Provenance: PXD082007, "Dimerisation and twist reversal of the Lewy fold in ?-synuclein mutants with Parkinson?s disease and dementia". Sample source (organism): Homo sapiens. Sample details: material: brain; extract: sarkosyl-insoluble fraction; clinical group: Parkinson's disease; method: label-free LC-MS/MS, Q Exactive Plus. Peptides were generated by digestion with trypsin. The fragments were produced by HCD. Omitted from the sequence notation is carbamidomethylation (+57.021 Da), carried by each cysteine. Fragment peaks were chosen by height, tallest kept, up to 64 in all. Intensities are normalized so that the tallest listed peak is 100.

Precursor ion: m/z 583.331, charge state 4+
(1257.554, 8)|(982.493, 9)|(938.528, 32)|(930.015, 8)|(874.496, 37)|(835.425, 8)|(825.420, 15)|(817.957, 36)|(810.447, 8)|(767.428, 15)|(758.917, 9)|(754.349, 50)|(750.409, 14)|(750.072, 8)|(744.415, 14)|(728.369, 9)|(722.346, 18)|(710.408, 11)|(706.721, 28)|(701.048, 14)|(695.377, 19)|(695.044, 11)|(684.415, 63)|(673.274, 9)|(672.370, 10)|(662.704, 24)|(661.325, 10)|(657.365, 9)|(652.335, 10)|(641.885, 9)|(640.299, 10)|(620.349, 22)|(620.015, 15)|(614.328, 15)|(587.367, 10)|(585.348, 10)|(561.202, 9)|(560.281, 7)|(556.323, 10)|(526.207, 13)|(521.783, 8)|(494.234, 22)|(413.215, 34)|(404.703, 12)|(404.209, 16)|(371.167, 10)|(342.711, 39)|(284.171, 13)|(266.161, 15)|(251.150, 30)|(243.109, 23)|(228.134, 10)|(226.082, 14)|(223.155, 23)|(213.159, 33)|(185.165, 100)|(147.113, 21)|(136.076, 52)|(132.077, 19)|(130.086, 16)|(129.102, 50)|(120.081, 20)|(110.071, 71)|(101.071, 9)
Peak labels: 147.113: y1, 587.367: y5, 684.415: y6, 342.711: y6++, 585.348: y10++, 641.885: y11++, 710.408: y12++, 767.428: y13++, 817.957: y14++, 874.496: y15++, 938.528: y16++, 706.721: y18+++, 744.415: y19+++, 213.159: b2, 129.102: y1-H2O, 130.086: y1-NH3, 758.917: y13-NH3++, 930.015: y16-NH3++, 185.165: a2, 228.134: int. LN, 243.109: int. NQ, 371.167: int. NQQ, 101.071: Q immonium, 110.071: H immonium
Peptide matches:
* VLNQQLTNHIRDTLPGLRNK - confident
PTMs: none
Molecular formula: C100H172N34O30
Theoretical neutral mass: 2329.2979 Da
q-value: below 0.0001
From protein: Dynamin-1 (DNM1, Q05193)
Position in protein: 280-299
Species: Homo sapiens
Order not shown by the fragments: N3-Q4, R11-L14, G16-N19
Apparently also in the isolation window: HLNEIDLFHCIDPNDSKHK (4+, m/z 583.78): 251.150: b2, 284.171: y2, 494.234: b4, 614.328: y5, 722.346: b6, 728.369: y6, 825.420: y7, 835.425: b7, 982.493: b8